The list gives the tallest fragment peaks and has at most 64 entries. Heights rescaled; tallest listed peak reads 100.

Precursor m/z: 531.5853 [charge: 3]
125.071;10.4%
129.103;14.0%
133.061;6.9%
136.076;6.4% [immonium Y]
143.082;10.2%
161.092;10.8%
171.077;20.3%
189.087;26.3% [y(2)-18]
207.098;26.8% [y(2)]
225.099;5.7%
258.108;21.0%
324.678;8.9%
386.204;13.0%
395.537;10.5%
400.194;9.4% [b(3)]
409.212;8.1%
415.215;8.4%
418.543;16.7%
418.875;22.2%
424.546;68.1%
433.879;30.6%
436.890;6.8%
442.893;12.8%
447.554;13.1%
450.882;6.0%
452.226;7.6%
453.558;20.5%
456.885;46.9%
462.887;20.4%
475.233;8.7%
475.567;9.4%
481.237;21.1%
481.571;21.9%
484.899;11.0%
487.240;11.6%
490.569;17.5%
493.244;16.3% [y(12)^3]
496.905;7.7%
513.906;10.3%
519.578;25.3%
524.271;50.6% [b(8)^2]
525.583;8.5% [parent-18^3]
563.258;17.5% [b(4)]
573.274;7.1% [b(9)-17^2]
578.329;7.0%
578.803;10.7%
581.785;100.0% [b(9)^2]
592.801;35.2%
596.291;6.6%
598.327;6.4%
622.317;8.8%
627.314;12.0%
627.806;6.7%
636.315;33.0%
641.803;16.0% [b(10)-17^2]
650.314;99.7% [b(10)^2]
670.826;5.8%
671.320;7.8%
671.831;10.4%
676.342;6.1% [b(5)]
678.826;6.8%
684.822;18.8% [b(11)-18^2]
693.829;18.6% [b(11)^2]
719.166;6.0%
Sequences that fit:
- DQRYITNRDHSTS - 99%
Modifications: none; Molecular formula: C64H101N23O25; Calculated monoisotopic mass: 1591.7339 Da; Share of listed intensity explained: 37%; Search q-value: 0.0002; From protein: Titin isoform X1 (LOC113495447, A0A7E5VNR1); Residues: 407-419; Observed mass: 1591.734 Da; Stretches of unproven order: Q2-R3, T6-R8, T12-S13

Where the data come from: Species: Trichoplusia ni. Recorded for this sample: strain: High Five cells; material: purified recombinant human UBR4/KCMF1/CALM1 complex with copurified insect proteins; extract: HisTrap affinity and size-exclusion purification. Protein cleavage by Asp-N. Measured on Orbitrap Exploris 480 (HCD).